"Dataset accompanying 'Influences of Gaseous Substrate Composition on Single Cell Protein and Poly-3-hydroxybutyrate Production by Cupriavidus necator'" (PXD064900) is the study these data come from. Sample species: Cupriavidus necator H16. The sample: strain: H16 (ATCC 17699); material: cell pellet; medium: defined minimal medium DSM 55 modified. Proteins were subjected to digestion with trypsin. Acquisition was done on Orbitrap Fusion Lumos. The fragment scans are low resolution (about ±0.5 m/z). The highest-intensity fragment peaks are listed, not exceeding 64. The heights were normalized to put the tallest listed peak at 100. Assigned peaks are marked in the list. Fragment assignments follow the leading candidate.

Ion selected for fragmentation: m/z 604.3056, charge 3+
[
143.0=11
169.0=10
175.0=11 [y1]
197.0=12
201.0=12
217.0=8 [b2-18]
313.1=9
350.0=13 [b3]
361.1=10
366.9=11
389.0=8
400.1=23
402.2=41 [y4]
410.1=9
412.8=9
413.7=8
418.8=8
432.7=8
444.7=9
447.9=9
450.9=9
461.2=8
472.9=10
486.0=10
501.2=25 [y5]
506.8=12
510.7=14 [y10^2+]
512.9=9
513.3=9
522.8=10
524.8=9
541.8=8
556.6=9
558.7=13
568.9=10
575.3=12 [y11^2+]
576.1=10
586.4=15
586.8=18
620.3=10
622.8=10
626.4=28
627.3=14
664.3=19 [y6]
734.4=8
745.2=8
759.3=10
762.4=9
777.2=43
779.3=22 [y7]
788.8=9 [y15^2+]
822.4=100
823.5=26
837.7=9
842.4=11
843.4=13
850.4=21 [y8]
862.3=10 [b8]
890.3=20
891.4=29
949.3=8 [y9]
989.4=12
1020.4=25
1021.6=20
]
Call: M(ox)SDAEIKAVADYVAGVR
Match confidence: very strong
Alternatives: nothing close
Modified residues: oxidation on M1 | Explained intensity: 22% | Precursor neutral mass: 1809.895 Da